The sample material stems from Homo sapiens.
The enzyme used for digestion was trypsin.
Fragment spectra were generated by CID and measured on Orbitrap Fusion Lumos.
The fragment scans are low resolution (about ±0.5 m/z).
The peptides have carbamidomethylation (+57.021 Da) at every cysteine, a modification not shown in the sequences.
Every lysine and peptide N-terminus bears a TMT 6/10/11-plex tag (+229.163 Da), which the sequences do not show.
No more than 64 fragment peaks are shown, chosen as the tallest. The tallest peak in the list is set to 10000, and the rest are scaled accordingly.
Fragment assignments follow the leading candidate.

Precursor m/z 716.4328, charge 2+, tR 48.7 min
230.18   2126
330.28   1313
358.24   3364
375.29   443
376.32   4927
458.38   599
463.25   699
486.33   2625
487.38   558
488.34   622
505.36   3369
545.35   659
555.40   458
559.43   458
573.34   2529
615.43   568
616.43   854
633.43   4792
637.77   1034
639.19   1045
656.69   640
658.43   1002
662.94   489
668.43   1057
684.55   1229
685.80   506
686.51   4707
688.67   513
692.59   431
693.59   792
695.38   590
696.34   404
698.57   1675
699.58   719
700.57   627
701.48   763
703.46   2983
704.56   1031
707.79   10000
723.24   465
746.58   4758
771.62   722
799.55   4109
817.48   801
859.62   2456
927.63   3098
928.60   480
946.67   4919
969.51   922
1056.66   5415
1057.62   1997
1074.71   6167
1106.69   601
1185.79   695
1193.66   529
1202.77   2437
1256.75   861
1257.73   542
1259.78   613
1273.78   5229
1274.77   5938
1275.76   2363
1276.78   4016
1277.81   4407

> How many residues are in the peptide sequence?
The peptide is 8 residues long.

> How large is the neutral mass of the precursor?
1430.851 Da, where the mass equals 2 times (m/z − 1.00728).

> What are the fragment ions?
376.32 → y1
505.36 → y2
633.43 → y3
746.58 → y4
859.62 → y5
946.67 → y6
1074.71 → y7
358.24 → b1
486.33 → b2
573.34 → b3
686.51 → b4
799.55 → b5
927.63 → b6
1056.66 → b7
488.34 → y2-NH3
615.43 → y3-H2O
616.43 → y3-NH3
555.40 → b3-H2O
668.43 → b4-H2O
330.28 → a1
458.38 → a2
545.35 → a3
658.43 → a4
771.62 → a5
707.79 → prec-H2O^2

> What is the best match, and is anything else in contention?
QQSLLQEK (99%)